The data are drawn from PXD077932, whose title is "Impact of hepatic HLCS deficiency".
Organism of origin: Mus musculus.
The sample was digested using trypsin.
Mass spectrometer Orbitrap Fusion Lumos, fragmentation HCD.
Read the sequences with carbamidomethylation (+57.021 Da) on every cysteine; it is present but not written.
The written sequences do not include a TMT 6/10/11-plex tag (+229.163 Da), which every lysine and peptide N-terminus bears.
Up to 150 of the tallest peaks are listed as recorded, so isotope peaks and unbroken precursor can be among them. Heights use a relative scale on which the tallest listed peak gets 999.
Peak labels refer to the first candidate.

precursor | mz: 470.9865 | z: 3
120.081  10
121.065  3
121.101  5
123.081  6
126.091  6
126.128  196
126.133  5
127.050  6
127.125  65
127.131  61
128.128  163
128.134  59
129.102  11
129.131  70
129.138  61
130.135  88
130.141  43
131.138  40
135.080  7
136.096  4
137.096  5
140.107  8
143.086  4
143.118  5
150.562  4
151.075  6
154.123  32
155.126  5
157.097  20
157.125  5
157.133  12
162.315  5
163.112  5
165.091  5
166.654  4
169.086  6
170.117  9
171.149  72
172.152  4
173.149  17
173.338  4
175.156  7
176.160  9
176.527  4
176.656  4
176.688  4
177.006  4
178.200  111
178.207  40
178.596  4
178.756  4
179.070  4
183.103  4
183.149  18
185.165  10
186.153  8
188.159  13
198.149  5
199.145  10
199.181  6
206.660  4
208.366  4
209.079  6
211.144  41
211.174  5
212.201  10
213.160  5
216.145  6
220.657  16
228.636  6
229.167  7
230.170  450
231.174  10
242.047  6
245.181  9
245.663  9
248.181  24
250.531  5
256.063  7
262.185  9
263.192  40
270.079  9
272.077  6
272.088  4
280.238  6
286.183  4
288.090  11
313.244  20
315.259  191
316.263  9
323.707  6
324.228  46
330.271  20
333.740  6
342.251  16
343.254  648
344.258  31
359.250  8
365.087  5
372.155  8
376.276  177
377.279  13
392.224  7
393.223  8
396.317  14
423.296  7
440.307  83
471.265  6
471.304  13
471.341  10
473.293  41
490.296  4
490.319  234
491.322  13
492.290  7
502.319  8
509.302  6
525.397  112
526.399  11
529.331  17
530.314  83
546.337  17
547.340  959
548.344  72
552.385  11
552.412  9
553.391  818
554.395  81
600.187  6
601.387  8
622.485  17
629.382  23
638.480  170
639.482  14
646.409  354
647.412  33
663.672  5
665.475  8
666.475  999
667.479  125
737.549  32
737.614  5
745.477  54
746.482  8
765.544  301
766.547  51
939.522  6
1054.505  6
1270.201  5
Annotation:
126.128 → reporter ion
126.133 → reporter ion
127.125 → reporter ion
127.131 → reporter ion
128.128 → reporter ion
128.134 → reporter ion
129.102 → int. VG-28
129.131 → reporter ion
129.138 → reporter ion
130.135 → reporter ion
130.141 → reporter ion
131.138 → reporter ion
157.097 → int. VG
171.149 → int. VV-28
172.152 → int. VV-28 M+1
183.149 → int. PL-28
185.165 → int. LV-28
199.145 → int. VV
211.144 → int. PL
213.160 → int. LV
230.170 → tag ion
231.174 → tag ion M+1
245.663 → y2^2+
315.259 → a1
316.263 → a1 M+1
323.707 → y4^2+
324.228 → int. PLL
343.254 → b1
344.258 → b1 M+1
359.250 → y1-17
376.276 → y1
377.279 → y1 M+1
423.296 → int. PLLV
440.307 → b2
473.293 → y2-17
490.319 → y2
491.322 → y2 M+1
525.397 → a3
526.399 → a3 M+1
529.331 → y3-18
530.314 → y3-17
547.340 → y3
548.344 → y3 M+1
553.391 → b3
554.395 → b3 M+1
629.382 → y4-17
638.480 → a4
639.482 → a4 M+1
646.409 → y4
647.412 → y4 M+1
666.475 → b4
667.479 → b4 M+1
737.549 → a5
745.477 → y5
746.482 → y5 M+1
765.544 → b5
766.547 → b5 M+1
Suggested sequence: IPLLVVGNK (very strong, 99%)
Modifications: only the fixed ones
Molecular formula: C61[13C]8H121N13[15N]2O15
Theoretical neutral mass: 1409.9376 Da
Precursor mass error: +0.1 ppm
Protein: Ras-related protein Ral-B (Ralb, Q9JIW9)
Location: 121-129
Residues whose order the peaks leave open: none